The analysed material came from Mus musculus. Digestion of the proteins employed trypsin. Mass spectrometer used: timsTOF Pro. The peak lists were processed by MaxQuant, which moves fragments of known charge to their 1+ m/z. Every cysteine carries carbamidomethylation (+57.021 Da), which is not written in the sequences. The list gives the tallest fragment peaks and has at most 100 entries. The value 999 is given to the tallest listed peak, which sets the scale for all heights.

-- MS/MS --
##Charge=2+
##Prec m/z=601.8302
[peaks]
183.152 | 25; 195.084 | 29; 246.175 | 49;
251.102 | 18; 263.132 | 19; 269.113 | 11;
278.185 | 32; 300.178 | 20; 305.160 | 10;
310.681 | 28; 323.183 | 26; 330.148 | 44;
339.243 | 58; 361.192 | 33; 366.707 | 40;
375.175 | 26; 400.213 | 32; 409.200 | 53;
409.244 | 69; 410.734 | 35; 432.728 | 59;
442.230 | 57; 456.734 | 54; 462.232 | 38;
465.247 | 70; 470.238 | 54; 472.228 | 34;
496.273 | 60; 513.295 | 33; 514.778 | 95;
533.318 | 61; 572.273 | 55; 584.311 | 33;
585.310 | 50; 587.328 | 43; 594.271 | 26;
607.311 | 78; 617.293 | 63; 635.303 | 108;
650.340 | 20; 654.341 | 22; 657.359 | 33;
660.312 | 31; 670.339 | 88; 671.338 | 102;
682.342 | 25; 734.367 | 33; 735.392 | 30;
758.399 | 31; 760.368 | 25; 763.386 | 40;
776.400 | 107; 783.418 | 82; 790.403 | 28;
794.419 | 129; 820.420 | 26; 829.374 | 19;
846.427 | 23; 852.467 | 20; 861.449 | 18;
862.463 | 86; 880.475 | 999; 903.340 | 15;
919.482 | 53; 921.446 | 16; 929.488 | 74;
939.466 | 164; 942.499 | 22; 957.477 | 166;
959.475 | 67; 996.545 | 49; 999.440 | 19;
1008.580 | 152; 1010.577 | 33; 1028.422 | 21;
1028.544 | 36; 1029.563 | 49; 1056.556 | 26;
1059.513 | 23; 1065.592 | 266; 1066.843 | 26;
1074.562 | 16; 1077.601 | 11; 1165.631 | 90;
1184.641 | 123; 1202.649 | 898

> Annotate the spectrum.
409.24 = y3 | 496.27 = y4 | 670.34 = y6 | 783.42 = y7 | 880.48 = y8 | 1008.58 = y9 | 1065.59 = y10 | 323.18 = b3 | 533.32 = b5 | 310.68 = b6++ | 794.42 = b8 | 957.48 = b9 | 1056.56 = b10 | 862.46 = y8-H2O | 776.40 = b8-H2O | 939.47 = b9-H2O | 470.24 = b9-H2O++ | 929.49 = a9 | 1028.54 = a10 | 1202.65 = precursor | 251.10 = internal SY | 635.30 = internal PISSSY

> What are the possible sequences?
HGKPISSSYVK (prob. 0.99)

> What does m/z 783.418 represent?
The ion y7 gives the peak at m/z 783.418; it corresponds to the last 7 residues (ISSSYVK), charge 1+.

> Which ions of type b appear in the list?
b3, b5, b6, b8, b9 and b10.

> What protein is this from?
ATP-dependent 6-phosphofructokinase, liver type (Pfkl, P12382), residues 270 to 280.